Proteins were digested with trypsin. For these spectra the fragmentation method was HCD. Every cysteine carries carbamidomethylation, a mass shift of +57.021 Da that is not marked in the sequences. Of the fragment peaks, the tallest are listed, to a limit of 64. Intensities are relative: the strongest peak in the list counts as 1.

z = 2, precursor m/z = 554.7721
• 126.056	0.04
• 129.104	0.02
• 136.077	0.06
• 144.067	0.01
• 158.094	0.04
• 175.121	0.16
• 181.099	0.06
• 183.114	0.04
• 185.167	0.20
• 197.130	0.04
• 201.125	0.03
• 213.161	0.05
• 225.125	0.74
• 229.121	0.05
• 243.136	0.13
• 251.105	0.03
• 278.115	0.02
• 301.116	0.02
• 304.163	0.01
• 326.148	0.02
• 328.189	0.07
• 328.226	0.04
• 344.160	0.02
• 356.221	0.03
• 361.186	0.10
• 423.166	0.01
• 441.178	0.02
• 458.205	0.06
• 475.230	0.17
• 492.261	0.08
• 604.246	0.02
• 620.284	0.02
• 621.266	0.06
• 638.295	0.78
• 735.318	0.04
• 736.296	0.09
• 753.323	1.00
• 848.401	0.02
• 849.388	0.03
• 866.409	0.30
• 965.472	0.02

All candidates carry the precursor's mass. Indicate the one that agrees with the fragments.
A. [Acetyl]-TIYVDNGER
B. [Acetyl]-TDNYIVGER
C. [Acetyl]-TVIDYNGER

Answer: C
Series b and y, matched ions: 6 for A, 5 for B and 11 for C.

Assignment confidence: secure
Ions assigned:
ion	m/z
imm Y	136.077
b(1)	144.067
y(1)-NH3	158.094
y(1)	175.121
int(VI-CO)	185.167
int(ID-CO)	201.125
int(VI)	213.161
b(2)-H2O	225.125
int(ID)	229.121
b(2)	243.136
int(YN)	278.115
int(NGE)	301.116
y(2)	304.163
int(VID)	328.189
a(3)	328.226
y(3)-NH3	344.160
b(3)	356.221
y(3)	361.186
y(4)-NH3	458.205
y(4)	475.230
y(5)-H2O	620.284
y(5)-NH3	621.266
y(5)	638.295
y(6)-H2O	735.318
y(6)-NH3	736.296
y(6)	753.323
y(7)-H2O	848.401
y(7)-NH3	849.388
y(7)	866.409
y(8)	965.472